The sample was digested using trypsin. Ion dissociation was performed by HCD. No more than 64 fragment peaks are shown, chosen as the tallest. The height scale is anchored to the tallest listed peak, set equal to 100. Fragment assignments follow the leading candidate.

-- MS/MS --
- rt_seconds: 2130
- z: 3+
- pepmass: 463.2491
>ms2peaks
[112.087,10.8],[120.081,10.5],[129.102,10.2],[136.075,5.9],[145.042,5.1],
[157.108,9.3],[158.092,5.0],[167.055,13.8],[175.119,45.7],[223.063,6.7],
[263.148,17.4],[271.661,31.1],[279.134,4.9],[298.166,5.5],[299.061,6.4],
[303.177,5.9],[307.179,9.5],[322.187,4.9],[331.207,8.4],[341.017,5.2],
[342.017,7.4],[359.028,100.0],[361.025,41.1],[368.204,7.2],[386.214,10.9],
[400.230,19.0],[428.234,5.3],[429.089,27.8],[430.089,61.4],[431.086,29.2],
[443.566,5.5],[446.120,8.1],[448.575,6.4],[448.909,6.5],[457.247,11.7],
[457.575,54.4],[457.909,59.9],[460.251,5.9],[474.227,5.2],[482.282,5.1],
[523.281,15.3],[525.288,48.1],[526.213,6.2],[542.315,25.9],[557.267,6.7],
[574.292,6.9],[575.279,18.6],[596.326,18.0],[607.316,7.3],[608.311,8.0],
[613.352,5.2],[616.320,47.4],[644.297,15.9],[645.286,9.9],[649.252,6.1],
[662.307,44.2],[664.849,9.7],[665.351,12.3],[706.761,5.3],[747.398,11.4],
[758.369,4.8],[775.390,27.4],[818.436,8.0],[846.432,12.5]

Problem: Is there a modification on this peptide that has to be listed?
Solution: No modification to report.

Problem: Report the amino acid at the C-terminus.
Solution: The residue is arginine (R).

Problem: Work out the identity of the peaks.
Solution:
* 175.119 = y1
* 542.315 = y4
* 271.661 = y4^2
* 613.352 = y5
* 307.179 = y5^2
* 523.281 = y9^2
* 616.320 = y10^2
* 474.227 = b3
* 575.279 = b4
* 662.307 = b5
* 775.390 = b6
* 846.432 = b7
* 607.316 = b10^2
* 157.108 = y1-H2O
* 158.092 = y1-NH3
* 428.234 = y3-NH3
* 525.288 = y4-NH3
* 263.148 = y4-NH3^2
* 596.326 = y5-NH3
* 557.267 = b4-H2O
* 279.134 = b4-H2O^2
* 644.297 = b5-H2O
* 645.286 = b5-NH3
* 758.369 = b6-NH3
* 747.398 = a6
* 818.436 = a7
* 457.247 = precursor-H2O^3
* 457.575 = precursor-NH3^3
* 368.204 = int. PNR
* 112.087 = immonium R-NH3
* 457.909 = precursor-NH3^3 M+1

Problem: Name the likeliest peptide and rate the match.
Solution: RWMTSLAPNRR
Estimated probability: 0.99

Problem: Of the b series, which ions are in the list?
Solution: b3, b4, b5, b6, b7 and b10.